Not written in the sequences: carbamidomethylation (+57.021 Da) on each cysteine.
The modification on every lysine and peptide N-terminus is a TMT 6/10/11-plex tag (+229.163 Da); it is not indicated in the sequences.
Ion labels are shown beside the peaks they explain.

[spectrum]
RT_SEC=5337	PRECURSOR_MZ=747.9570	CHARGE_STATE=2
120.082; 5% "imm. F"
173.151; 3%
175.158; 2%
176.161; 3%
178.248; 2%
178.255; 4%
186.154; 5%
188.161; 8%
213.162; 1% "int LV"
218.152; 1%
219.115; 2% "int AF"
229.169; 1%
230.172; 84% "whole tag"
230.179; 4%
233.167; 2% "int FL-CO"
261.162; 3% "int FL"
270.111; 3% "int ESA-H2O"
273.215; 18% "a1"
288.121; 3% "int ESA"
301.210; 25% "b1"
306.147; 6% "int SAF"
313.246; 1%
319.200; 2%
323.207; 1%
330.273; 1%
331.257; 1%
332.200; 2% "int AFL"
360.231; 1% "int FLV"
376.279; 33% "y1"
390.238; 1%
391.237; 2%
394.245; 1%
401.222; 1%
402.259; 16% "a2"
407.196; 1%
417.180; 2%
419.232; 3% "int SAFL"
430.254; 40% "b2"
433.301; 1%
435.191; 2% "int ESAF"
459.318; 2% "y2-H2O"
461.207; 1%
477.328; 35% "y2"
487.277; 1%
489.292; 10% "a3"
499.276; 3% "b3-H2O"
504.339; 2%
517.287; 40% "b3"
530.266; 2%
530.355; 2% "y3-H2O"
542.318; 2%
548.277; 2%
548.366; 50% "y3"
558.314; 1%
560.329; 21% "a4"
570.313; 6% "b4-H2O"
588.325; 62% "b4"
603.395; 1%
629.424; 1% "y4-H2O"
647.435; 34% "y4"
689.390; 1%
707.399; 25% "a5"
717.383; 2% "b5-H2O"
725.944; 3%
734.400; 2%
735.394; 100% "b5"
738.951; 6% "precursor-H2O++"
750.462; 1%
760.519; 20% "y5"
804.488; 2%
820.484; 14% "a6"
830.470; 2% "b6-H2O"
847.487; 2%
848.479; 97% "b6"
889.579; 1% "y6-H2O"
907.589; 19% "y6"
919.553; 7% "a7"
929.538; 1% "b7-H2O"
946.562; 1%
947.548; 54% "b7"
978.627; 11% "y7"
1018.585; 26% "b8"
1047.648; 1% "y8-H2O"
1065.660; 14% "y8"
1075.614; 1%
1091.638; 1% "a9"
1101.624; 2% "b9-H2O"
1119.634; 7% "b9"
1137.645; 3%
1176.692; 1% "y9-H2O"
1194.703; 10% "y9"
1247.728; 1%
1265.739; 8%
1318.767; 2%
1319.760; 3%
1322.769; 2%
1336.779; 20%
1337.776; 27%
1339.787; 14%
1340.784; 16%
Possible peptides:
1. AESAFLVATK: secure, 99%
Formula: C63[13C]8H117N13[15N]2O19 | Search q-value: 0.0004 | Protein: Rhamnan synthesis F (Dhaf_4462, B8FVR3) | Precursor neutral mass: 1493.899 Da | Order not shown by the fragments: none

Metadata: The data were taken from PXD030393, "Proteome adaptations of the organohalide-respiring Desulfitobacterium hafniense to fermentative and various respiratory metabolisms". Sample organism: Desulfitobacterium hafniense DCB-2. Experimental condition: strain: DCB-2; material: cells; extract: OFF-Gel peptide fraction; fraction: 06. Proteolysis was carried out with trypsin. Setup: Orbitrap Fusion Lumos, HCD.